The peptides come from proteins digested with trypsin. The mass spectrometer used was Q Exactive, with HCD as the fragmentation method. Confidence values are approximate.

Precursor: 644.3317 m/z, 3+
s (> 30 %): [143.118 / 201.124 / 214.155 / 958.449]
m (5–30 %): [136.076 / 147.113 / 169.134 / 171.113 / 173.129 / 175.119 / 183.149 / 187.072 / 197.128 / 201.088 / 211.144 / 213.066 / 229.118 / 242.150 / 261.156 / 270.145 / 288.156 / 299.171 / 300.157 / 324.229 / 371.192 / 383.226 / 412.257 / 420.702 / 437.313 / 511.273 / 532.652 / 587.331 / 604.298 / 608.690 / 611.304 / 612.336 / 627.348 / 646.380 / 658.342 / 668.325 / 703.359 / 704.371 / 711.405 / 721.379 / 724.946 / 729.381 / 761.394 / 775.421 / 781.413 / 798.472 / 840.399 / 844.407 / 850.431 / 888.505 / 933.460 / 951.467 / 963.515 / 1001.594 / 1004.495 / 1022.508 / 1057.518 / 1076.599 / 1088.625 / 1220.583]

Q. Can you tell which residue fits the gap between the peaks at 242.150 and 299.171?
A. Difference 57.021, in line with glycine (G) (residue mass 57.021).

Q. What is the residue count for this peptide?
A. Number of residues: 18.

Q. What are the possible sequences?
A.
1) [Carbamidomethyl]-LAGLAEVYVNDAFGAAHR	0.90

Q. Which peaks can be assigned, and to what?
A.
| m/z | ion |
|---|---|
| 175.119 | y1 |
| 511.273 | y5 |
| 658.342 | y6 |
| 729.381 | y7 |
| 844.407 | y8 |
| 958.449 | y9 |
| 1057.518 | y10 |
| 1220.583 | y11 |
| 171.113 | b1 |
| 242.150 | b2 |
| 299.171 | b3 |
| 412.257 | b4 |
| 612.336 | b6 |
| 711.405 | b7 |
| 143.118 | a1 |
| 214.155 | a2 |
| 187.072 | internal-DA |
| 201.088 | internal-AE |
| 201.124 | internal-EV-CO |
| 229.118 | internal-EV |
| 300.157 | internal-AEV |
| 371.192 | internal-GLAE |
| 136.076 | immonium Y |

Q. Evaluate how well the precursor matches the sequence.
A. A theoretical m/z of 644.3305 puts the error at +1.8 ppm.

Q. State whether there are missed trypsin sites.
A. Zero missed sites.